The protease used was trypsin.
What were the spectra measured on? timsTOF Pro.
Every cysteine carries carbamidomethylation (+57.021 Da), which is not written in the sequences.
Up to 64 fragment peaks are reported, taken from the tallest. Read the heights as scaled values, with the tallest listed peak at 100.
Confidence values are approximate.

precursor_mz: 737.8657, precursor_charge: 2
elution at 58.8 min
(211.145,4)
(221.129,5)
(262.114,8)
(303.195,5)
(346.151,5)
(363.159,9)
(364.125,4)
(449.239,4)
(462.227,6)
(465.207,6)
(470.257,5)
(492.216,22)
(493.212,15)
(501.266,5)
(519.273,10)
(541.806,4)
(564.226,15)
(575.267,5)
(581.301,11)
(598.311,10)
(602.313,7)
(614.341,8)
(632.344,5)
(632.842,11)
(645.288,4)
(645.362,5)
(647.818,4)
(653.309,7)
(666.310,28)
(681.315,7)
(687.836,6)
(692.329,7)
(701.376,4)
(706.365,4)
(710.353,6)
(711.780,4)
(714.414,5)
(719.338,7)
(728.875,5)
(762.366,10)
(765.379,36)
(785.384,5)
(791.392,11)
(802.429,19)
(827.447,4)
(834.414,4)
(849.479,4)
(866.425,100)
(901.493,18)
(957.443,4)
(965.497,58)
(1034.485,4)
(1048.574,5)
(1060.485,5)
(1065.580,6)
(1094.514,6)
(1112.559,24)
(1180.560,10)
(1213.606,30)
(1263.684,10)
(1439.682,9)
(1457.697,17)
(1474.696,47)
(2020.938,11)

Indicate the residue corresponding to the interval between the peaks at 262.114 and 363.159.
A residue mass of 101.048, that of threonine (T), matches the observed gap of 101.045.

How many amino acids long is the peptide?
It contains 13 residues.

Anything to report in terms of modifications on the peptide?
Yes. Modification(s): oxidation on M8.

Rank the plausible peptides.
FNTFVTVM(+15.99)TDVGK (0.99)

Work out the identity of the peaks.
262.114 is b2, 303.195 is y3, 363.159 is b3, 449.239 is TFVT internal, 492.216 is b4-H2O, 493.212 is b4-NH3, 501.266 is y5-H2O, 519.273 is y5, 598.311 is y11-H2O^2, 602.313 is y6-CH4SO, 666.310 is y6, 692.329 is b6-H2O, 701.376 is y7-CH4SO, 710.353 is b6, 765.379 is y7, 791.392 is b7-H2O, 802.429 is y8-CH4SO, 866.425 is y8, 901.493 is y9-CH4SO, 965.497 is y9, 1112.559 is y10, 1213.606 is y11

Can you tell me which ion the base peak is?
mz=866.425; ion=y8; description=the last 8 residues (TVMTDVGK), charge 1+

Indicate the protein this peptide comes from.
protein-glutamine gamma-glutamyltransferase (LOC109048901, A0A8C1P2V3, Cyprinus carpio), residues 157 to 169 (not unique: other genes encoding it, 4).

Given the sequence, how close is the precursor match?
Error -0.4 ppm vs. calculated m/z 737.8660.